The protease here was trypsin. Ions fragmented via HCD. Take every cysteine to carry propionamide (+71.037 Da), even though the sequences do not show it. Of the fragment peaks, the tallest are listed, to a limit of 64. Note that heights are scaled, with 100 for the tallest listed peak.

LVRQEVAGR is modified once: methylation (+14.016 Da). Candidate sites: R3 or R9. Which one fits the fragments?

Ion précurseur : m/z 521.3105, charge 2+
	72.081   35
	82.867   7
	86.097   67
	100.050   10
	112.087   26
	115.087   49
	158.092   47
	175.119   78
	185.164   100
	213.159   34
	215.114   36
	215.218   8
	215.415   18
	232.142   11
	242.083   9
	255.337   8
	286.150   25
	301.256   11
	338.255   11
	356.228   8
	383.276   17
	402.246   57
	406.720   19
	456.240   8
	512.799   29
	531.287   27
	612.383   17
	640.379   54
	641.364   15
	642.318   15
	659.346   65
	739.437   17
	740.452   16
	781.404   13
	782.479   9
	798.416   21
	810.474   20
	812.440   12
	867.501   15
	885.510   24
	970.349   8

Placement on R3 fits y1 at 175.119, y4 at 402.246 and y6 at 659.346; placement on R9 does not. With the modification at R3, the peptide reads LVR[+14.0157]QEVAGR.

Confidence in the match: high
Assigned peaks: a2 at 185.164, y1 at 175.119, immonium L/I at 86.097, y6 at 659.346, y4 at 402.246, b5 at 640.379, y1-17 at 158.092, y2-17 at 215.114, immonium V at 72.081, b2 at 213.159, precursor-17^2 at 512.799, y5 at 531.287, immonium R-17 at 112.087, y3-17 at 286.150, b7 at 810.474, y7-17^2 at 406.720, a5 at 612.383, b6 at 739.437, b3 at 383.276, b8 at 867.501, y6-17 at 642.318, y7-17 at 812.440, y2 at 232.142